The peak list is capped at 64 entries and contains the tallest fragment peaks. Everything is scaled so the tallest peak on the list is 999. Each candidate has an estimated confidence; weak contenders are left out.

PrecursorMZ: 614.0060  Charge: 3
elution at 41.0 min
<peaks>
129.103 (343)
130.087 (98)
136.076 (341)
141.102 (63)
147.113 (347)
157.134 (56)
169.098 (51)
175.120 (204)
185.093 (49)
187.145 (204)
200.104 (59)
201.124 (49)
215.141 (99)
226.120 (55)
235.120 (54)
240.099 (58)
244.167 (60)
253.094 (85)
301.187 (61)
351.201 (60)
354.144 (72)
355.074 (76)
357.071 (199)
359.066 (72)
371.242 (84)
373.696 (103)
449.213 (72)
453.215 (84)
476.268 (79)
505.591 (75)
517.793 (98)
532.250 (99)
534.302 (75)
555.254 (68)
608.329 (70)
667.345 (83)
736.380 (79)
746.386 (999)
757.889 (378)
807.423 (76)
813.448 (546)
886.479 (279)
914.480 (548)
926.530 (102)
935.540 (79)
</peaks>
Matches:
* TIRYPDPAISIHDTIK	0.99
Modified residues: none; Elemental formula: C83H134N22O25; Precursor mass error: +3.9 ppm; Cleavages seen: 8 of 15; Taxon: Dictyostelium discoideum
Peak annotations:
y1-H2O+	129.103
y1-NH3+	130.087
Y immonium	136.076
internal PA-CO	141.102
y1+	147.113
internal PA	169.098
a2+	187.145
internal IS	201.124
b2+	215.141
internal HD	253.094
internal HDT	354.144
b3+	371.242
b6++	373.696
y4+	476.268
internal RYPD	532.250
b4+	534.302
precursor-NH3+++	608.329
b6+	746.386
y7+	813.448
a8+	886.479
b8+	914.480
y8+	926.530

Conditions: The sample is from Dictyostelium discoideum. Digestion of the proteins employed trypsin. MS instrument: Q Exactive | fragmentation: HCD.